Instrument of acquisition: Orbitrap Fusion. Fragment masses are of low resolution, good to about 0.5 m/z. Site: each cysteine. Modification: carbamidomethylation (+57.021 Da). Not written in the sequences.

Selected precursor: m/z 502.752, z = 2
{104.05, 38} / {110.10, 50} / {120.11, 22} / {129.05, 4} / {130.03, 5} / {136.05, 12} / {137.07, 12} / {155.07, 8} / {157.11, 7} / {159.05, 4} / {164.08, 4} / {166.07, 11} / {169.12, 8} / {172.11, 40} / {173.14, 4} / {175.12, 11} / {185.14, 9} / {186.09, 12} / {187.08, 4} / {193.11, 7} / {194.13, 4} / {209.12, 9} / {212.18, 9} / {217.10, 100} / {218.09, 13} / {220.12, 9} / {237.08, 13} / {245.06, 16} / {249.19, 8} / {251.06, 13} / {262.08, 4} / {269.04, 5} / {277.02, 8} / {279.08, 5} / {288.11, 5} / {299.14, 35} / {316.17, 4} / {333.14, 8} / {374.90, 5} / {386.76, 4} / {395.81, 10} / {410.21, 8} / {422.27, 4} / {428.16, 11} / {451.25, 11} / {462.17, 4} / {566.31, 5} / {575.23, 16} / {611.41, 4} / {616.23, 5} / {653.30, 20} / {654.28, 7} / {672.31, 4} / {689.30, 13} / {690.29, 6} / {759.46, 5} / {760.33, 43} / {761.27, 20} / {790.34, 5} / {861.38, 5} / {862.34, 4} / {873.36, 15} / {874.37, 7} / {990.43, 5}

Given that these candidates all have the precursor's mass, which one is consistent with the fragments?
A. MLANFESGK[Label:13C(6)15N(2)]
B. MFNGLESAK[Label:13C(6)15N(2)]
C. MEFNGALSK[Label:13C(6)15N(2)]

A

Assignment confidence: near certain, 99%
What each peak is: 120.11 (immonium F), 155.07 (y1), 212.18 (y2), 217.10 (a2), 245.06 (b2), 299.14 (y3), 316.17 (b3), 410.21 (y4-H2O), 428.16 (y4), 575.23 (y5), 672.31 (y6-NH3), 689.30 (y6), 690.29 (y6 M+1), 760.33 (y7), 761.27 (y7 M+1), 873.36 (y8), 874.37 (y8 M+1)